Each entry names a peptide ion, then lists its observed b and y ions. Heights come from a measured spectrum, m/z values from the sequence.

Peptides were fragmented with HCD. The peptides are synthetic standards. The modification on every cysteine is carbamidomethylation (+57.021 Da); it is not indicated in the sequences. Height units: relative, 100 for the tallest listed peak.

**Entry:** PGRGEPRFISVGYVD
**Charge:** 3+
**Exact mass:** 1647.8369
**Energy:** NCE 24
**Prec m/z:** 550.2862
(758.407 : 22) = b14(2+)
(750.401 : 1) = b7
(708.873 : 100) = b13(2+)
(627.341 : 36) = b12(2+)
(598.830 : 3) = b11(2+)
(549.296 : 1) = b10(2+)
(505.780 : 1) = b9(2+)
(497.247 : 1) = b5
(453.198 : 1) = y4
(449.238 : 1) = b8(2+)
(396.177 : 1) = y3
(375.704 : 1) = b7(2+)
(311.183 : 1) = b3
(233.113 : 10) = y2
(134.045 : 10) = y1

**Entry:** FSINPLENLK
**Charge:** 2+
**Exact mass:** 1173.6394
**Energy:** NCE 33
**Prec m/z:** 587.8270
(1027.578 : 13) = y9
(940.546 : 15) = y8
(827.462 : 49) = y7
(713.419 : 100) = y6
(616.366 : 8) = y5
(503.282 : 13) = y4
(470.777 : 1) = y8(2+)
(462.235 : 4) = b4
(414.235 : 3) = y7(2+)
(374.240 : 14) = y3
(357.213 : 18) = y6(2+)
(348.192 : 2) = b3
(260.197 : 3) = y2
(235.108 : 26) = b2
(147.113 : 5) = y1

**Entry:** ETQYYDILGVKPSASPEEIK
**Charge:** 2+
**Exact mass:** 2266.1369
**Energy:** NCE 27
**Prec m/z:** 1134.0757
(1908.995 : 8) = y17
(1745.932 : 13) = y16
(1652.817 : 15) = b15
(1582.869 : 27) = y15
(1467.842 : 22) = y14
(1407.715 : 5) = b12
(1354.758 : 61) = y13
(1241.674 : 91) = y12
(1184.652 : 17) = y11
(1182.568 : 28) = b10
(1085.584 : 64) = y10
(1083.499 : 21) = b9
(1069.554 : 15) = y19(2+)
(1061.023 : 4) = b19(2+)
(1026.478 : 23) = b8
(1019.031 : 20) = y18(2+)
(1004.481 : 8) = b18(2+)
(957.489 : 100) = y9
(955.001 : 23) = y17(2+)
(913.394 : 27) = b7
(873.470 : 15) = y16(2+)
(860.436 : 4) = y8
(800.310 : 28) = b6
(791.938 : 9) = y15(2+)
(734.424 : 11) = y14(2+)
(702.367 : 14) = y6
(685.283 : 12) = b5
(615.335 : 31) = y5
(522.219 : 18) = b4
(389.239 : 6) = y3
(359.156 : 18) = b3
(260.197 : 15) = y2
(147.113 : 9) = y1

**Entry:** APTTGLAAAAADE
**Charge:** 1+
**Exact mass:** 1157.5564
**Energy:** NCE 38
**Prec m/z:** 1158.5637
(825.446 : 2) = b10
(754.409 : 10) = b9
(683.372 : 34) = b8
(612.335 : 64) = b7
(541.298 : 100) = b6
(476.199 : 2) = y5
(428.214 : 62) = b5
(405.162 : 4) = y4
(371.193 : 16) = b4
(334.124 : 7) = y3
(270.145 : 43) = b3
(263.087 : 31) = y2
(169.097 : 70) = b2
(148.060 : 12) = y1